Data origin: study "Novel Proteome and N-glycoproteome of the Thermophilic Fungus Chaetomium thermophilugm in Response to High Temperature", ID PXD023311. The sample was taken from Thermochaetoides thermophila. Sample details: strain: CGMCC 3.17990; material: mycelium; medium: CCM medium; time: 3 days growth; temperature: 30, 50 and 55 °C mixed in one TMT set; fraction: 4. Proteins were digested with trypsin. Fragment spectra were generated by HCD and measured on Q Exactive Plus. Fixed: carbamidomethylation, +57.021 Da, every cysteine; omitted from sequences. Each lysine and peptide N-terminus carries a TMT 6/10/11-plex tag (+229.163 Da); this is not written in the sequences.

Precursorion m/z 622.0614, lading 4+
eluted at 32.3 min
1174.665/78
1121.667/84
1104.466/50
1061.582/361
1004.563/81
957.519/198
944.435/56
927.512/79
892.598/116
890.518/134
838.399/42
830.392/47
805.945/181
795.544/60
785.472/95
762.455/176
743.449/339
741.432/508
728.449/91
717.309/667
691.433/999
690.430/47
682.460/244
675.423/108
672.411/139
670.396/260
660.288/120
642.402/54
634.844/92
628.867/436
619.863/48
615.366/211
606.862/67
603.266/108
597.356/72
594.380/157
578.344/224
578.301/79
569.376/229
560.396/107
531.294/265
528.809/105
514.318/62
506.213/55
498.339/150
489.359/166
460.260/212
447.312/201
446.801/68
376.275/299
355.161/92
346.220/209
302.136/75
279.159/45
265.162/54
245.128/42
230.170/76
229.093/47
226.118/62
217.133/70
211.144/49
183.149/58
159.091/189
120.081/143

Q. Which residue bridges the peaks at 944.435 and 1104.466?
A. The gap is 160.031, which matches cysteine (C) with carbamidomethylation, residue mass 160.031.

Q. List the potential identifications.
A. ETPIAWNNLLCNIGGPNGCR
Certainty: 0.99
Other contenders: none

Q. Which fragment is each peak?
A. 159.091 imm(W) | 230.170 tag ion | 302.136 y5++ | 460.260 b2 | 506.213 y4 | 603.266 y5 | 642.402 a4 | 660.288 y6 | 670.396 b4 | 717.309 y7 | 741.432 b5 | 830.392 y8 | 927.512 b6 | 944.435 y9 | 1104.466 y10
Probably mixed in: IVTEAFNGIPFAK, charge 3, m/z 622.37; its peaks: 376.275 y1 | 447.312 y2 | 594.380 y3 | 672.411 b4 | 691.433 y4 | 743.449 b5 | 890.518 b6 | 1004.563 b7 | 1061.582 b8 | 1174.665 b9